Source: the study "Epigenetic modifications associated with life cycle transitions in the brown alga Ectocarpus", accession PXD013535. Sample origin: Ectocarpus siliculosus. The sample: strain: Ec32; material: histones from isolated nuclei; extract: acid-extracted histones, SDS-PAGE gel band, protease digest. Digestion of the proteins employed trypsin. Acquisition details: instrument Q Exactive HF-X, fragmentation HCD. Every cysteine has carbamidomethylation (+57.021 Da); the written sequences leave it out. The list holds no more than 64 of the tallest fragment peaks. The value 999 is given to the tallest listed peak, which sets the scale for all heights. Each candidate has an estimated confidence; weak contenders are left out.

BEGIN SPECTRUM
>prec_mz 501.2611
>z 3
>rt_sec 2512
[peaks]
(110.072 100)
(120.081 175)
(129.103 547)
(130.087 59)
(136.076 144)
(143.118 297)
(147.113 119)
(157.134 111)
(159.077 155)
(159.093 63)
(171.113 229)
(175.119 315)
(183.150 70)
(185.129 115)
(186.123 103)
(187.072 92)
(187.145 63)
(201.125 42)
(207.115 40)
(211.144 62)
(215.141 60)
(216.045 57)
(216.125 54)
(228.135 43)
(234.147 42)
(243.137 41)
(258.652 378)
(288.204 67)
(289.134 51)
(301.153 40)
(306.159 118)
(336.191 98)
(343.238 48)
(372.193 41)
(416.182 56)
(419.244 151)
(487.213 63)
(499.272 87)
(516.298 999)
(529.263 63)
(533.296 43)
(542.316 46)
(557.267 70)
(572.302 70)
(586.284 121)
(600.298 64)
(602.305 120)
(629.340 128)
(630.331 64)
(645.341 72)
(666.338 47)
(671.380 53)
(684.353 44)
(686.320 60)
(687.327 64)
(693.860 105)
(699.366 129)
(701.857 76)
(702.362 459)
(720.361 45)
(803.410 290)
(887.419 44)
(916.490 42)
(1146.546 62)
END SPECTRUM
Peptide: VAGKDDITGEPLMR
Confidence: 0.99
Next best: none found
Elemental formula: C63H108N18O22S
Theoretical neutral mass: 1500.7606 Da
Precursor error: +0.6 ppm
Matched intensity: 60%
Bonds covered: 12 of 13
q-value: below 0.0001
Assignments:
* 516.298 = y4+
* 702.362 = y6+
* 258.652 = y4++
* 175.119 = y1+
* 143.118 = a2+
* 803.410 = y7+
* 171.113 = b2+
* 159.077 = internal-TG
* 419.244 = y3+
* 699.366 = b7+
* 586.284 = b6+
* 306.159 = y2+
* 186.123 = internal-GK
* 187.072 = internal-GE
* 499.272 = y4-NH3+
* 701.857 = y13++
* 645.341 = y5+
* 183.150 = internal-PL-CO
* 187.145 = internal-IT-CO
* 1146.546 = y10+
* 211.144 = internal-PL
* 215.141 = internal-IT
* 289.134 = y2-NH3+
* 666.338 = y12++
* 684.353 = y6-H2O+
* 228.135 = b3+
* 916.490 = y8+
* 301.153 = internal-GKD